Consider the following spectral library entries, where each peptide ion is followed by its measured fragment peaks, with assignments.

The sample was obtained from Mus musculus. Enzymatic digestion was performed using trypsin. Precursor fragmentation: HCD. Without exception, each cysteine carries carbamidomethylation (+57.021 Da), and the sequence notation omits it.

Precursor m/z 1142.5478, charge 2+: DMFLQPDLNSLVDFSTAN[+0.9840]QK
(171.077, 5.9) (175.119, 3.2)
(201.124, 3.7) [int(SL)] (213.087, 8.4) [int(PD)]
(219.080, 34.3) [a2] (233.165, 17.1) [int(FL-28)]
(242.150, 8.1) [int(LQ)] (244.093, 5.1) [int(N[+0.9840]Q)]
(247.075, 91.3) [b2] (257.161, 11.7) [y2-18]
(258.145, 20.3) [y2-17] (261.160, 15.6) [int(FL)]
(275.172, 30.2) [y2] (279.117, 3.7) [int(MF)]
(315.167, 4.2) [int(LNS)] (326.171, 8.1) [int(PDL)]
(349.122, 15.8) (357.178, 3.7)
(375.130, 3.1) (376.133, 3.4) [b3-18]
(376.182, 3.5) (376.260, 3.8)
(389.219, 7.2) [int(FLQ)] (390.198, 16.0) [y3]
(394.144, 100.0) [b3] (420.194, 4.4)
(437.203, 3.4) (440.214, 10.4) [int(PDLN)]
(461.236, 7.0) [y4] (479.231, 3.7) [a4]
(504.243, 3.4) (507.227, 17.9) [b4]
(508.224, 3.4) (509.234, 3.5)
(527.245, 5.0) [int(PDLNS)] (551.245, 4.1)
(562.285, 7.2) [y5] (620.261, 3.2)
(622.324, 6.2) (623.316, 3.3)
(635.286, 3.2) [b5] (640.332, 5.8) [int(PDLNSL)]
(649.317, 10.7) [y6] (722.378, 5.9)
(733.347, 3.2) (739.402, 5.8)
(796.384, 13.8) [y7] (837.402, 3.6)
(854.425, 8.9) (880.429, 3.6) [y16-18^2]
(911.412, 20.6) [y8] (1001.490, 4.1)
(1010.480, 10.9) [y9] (1123.573, 5.1) [y10]
(1210.600, 6.5) [y11] (1324.642, 6.2) [y12]
(1357.632, 3.7) (1375.641, 14.6)
(1437.724, 5.4) [y13] (1631.805, 5.0) [y15-18]
(1632.786, 5.1) [y15-17] (1649.807, 35.9) [y15]
(1760.833, 3.5) [y16-17] (1761.858, 3.1)
Assignment confidence: almost certain

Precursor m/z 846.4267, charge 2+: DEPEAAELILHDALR
(120.081, 74.2) (129.103, 63.1)
(130.087, 26.1) (131.118, 11.1)
(136.076, 27.1) (147.113, 36.9)
(159.092, 20.7) (169.134, 20.0)
(173.129, 63.4) (175.119, 49.5) [y1]
(183.113, 12.0) (183.149, 13.7)
(197.129, 13.3) (199.108, 16.2)
(199.181, 28.5) (201.124, 100.0)
(203.085, 12.4) (213.087, 15.6)
(215.139, 12.8) (217.082, 15.4) [a2]
(217.136, 11.0) (227.103, 31.6)
(227.175, 15.8) (228.134, 11.1)
(229.118, 33.3) (235.106, 12.1)
(242.149, 16.0) (243.133, 14.7)
(244.165, 15.2) (248.161, 23.8)
(254.150, 14.9) (263.103, 13.1)
(294.182, 13.4) (298.141, 28.4)
(344.146, 39.3) (358.708, 12.2)
(359.242, 20.4) [y3] (369.178, 10.8)
(376.187, 10.8) (379.202, 12.7)
(491.216, 15.2) (513.356, 16.1)
(611.327, 28.8) [y5] (619.366, 16.5)
(716.412, 56.8) (724.407, 52.1) [y6]
(740.396, 11.5) (745.860, 48.5)
(772.446, 11.8) (818.400, 26.9)
(837.500, 27.2) [y7] (875.425, 65.8)
(950.591, 19.1) [y8] (953.470, 14.1)
(967.465, 13.3) (988.508, 19.2)
(1023.485, 14.3) (1079.628, 23.4) [y9]
(1082.509, 12.3) (1089.558, 27.9)
(1150.670, 22.8) [y10] (1218.604, 19.8) [b11]
(1221.701, 17.4) [y11] (1393.663, 19.2)
Assignment confidence: highly likely